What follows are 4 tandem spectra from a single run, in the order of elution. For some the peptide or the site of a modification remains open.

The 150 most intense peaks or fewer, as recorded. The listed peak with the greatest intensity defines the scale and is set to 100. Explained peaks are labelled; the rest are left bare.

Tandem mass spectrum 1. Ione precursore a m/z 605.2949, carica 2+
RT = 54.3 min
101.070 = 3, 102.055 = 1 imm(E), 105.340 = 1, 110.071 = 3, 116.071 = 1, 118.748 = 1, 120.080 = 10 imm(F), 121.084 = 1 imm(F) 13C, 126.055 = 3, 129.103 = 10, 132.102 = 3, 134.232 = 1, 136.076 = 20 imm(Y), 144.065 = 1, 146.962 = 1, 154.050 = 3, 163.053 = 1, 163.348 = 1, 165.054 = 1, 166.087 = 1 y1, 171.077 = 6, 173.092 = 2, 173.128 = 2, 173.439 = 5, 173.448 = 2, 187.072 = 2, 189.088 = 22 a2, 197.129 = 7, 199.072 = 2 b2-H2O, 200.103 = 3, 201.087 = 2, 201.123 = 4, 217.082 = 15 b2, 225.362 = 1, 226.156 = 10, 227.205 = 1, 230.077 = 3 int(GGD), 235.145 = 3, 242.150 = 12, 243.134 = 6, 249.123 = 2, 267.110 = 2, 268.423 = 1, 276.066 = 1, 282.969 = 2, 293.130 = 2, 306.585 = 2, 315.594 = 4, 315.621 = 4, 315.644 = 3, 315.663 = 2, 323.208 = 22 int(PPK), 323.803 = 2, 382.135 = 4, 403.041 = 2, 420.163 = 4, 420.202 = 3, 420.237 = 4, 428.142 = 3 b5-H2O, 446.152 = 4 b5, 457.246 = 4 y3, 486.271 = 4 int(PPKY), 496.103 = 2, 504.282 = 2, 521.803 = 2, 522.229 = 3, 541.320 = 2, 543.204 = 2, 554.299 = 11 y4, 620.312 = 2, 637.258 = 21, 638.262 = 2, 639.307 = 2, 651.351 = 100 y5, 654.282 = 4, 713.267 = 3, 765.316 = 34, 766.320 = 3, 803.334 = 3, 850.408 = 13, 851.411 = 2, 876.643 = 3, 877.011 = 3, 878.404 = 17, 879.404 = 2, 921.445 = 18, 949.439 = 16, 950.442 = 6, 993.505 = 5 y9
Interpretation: SEGGDIPPKYF
Certainty: strong
Not ruled out: none
Mass error: +3.2 ppm
Share of listed intensity explained: 42%
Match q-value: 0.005

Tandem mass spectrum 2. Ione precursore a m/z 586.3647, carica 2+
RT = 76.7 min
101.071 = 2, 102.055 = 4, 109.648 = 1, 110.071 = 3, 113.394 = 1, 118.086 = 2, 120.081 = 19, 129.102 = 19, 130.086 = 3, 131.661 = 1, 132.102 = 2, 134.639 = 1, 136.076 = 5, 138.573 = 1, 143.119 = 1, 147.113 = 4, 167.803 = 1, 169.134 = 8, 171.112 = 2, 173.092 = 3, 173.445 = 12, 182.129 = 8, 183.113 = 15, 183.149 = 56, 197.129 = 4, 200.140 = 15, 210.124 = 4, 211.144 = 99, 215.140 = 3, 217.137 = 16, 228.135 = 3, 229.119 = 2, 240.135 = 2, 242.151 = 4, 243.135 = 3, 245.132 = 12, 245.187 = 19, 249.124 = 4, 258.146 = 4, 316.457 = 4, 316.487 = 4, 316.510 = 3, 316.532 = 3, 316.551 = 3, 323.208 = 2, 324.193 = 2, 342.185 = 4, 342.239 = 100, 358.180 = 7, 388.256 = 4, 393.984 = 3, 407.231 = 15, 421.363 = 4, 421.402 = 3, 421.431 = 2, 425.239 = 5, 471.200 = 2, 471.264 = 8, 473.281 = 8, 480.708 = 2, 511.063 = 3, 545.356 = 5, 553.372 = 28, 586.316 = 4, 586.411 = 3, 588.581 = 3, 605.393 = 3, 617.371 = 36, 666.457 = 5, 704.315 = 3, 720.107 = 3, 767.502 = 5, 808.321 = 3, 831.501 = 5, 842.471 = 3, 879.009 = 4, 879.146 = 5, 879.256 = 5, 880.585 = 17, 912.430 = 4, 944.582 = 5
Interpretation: unidentified

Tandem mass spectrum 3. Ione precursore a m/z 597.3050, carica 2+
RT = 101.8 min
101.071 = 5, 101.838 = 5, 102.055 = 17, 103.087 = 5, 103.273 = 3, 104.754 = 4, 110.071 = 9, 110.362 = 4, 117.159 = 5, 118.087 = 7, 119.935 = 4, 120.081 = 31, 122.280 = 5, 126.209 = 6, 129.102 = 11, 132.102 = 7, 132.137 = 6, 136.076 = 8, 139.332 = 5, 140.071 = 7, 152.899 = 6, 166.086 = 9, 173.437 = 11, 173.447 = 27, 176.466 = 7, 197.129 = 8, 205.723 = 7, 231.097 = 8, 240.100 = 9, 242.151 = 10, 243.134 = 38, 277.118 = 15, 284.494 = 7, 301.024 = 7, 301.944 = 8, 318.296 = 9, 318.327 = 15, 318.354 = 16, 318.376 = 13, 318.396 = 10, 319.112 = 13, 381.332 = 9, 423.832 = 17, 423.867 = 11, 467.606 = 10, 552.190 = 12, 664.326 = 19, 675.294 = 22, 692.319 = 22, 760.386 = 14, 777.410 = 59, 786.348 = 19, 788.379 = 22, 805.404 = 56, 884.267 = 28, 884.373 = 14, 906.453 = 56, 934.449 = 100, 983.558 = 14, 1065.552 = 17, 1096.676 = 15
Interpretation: unknown

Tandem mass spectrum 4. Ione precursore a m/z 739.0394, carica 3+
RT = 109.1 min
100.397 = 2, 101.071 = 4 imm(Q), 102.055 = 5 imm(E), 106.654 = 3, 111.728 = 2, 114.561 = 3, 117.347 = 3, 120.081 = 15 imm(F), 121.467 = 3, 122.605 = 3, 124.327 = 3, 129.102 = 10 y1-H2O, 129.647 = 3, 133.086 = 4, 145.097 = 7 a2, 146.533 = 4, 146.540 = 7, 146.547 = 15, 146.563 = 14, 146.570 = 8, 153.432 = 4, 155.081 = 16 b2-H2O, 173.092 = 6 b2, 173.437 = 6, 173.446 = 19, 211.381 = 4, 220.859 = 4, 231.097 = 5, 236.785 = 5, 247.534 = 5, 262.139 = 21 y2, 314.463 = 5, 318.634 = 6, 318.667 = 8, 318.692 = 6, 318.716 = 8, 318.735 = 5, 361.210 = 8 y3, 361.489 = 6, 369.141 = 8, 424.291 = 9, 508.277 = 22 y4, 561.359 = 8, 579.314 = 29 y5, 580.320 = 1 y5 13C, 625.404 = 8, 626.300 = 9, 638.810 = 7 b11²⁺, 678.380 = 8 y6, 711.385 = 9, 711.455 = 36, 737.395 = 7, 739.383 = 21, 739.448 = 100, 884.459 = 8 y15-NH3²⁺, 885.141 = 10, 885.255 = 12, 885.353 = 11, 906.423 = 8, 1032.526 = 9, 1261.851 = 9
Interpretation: ATEEQLKTVM(ox)ENFVAFVDK
Certainty: strong
Not ruled out: none
Mass error: +3.8 ppm
Share of listed intensity explained: 27%
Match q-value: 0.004

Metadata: The sample material stems from Homo sapiens. Proteolytic digestion was not part of the sample preparation. Instrument = Orbitrap Fusion.